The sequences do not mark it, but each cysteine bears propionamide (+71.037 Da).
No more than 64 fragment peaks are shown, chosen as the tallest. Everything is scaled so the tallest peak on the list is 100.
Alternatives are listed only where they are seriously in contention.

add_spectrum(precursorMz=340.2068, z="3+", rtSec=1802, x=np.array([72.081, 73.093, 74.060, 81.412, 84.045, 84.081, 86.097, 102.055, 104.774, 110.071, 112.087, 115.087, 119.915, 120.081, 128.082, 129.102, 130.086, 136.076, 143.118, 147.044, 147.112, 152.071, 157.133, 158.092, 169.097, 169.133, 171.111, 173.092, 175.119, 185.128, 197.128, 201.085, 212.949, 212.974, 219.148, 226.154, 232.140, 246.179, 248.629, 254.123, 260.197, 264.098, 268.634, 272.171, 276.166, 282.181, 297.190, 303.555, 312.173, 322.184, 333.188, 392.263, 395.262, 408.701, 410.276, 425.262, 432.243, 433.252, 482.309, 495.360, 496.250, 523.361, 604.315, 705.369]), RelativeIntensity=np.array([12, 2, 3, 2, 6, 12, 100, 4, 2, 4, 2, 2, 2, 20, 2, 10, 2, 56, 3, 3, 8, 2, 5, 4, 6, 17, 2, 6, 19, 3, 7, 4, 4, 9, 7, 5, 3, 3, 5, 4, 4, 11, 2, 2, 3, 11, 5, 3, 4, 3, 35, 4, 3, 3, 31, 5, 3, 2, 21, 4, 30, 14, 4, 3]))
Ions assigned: y1+ +R 175.119; y2+ +T 276.166; y3+ +G 333.188; y4+ +Y 496.250; y4++ 248.629; b2+ +KP 226.154; b3+ +A 297.190; b4+ +L 410.276; b5+ +I 523.361; y1-NH3+ 158.092; b4-H2O+ 392.263; b4-NH3++ 197.128; int AL-CO 157.133; int PA 169.097; int AL 185.128; int PAL 282.181; int PALI 395.262; imm. T 74.060; imm. K-NH3 84.081; imm. L/I 86.097; imm. R-NH3 112.087; imm. Y 136.076
Top hit: KPALIYGTR, near certain, 99%
Modifications: none | Error: +1.4 ppm | Matched intensity: 62% | Bonds covered: 7 of 8 | Neutral mass: 1017.599 Da

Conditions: The origin of the sample is Bos taurus. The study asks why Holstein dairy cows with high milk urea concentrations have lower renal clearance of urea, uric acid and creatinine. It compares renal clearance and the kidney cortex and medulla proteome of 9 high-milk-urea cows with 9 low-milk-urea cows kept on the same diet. Sample details: strain: German Holstein; material: kidney cortex and medulla; medium: total mixed ration, 15% crude protein. The peptides come from proteins digested with trypsin. Source instrument: Q Exactive HF.